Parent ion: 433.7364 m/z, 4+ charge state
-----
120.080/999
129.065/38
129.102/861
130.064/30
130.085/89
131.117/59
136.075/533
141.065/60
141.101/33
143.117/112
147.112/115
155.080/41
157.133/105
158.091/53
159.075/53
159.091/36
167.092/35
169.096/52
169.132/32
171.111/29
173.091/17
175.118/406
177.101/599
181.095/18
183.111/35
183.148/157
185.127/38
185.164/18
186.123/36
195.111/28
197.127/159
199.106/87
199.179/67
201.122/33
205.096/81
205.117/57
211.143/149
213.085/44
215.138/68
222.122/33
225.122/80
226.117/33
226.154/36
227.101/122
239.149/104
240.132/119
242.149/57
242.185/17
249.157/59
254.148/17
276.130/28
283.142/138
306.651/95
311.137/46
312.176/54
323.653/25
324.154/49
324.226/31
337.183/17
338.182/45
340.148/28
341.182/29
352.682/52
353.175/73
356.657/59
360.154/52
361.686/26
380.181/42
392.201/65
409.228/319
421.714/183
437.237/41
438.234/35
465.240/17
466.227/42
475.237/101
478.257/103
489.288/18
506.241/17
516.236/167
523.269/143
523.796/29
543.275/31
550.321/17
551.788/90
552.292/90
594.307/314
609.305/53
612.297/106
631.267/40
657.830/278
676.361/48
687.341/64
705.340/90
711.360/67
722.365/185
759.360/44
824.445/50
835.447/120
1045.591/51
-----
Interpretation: GFQKPEPLLQANPHR, firm, 99%
Calculated monoisotopic mass: 1730.9216 Da; Mass error: -3.0 ppm; Explained intensity: 39%; Cleavages seen: 9 of 14; Taxon: Phaeodactylum tricornutum
Labelled peaks: 175.118 [y1], 312.176 [y2], 409.228 [y3], 205.117 [y3^2], 523.269 [y4], 594.307 [y5], 722.365 [y6], 361.686 [y6^2], 835.447 [y7], 1045.591 [y9], 205.096 [b2], 687.341 [b6], 158.091 [y1-NH3], 392.201 [y3-NH3], 506.241 [y4-NH3], 705.340 [y6-NH3], 353.175 [y6-NH3^2], 222.122 [b4-H2O^2], 177.101 [a2], 324.154 [PEP internal], 324.226 [PLL internal], 437.237 [PEPL internal], 550.321 [PEPLL internal], 120.080 [imm F]

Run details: Source organism: Phaeodactylum tricornutum. Sample details: material: cells. enzyme=trypsin. The spectra were recorded on Q Exactive Plus.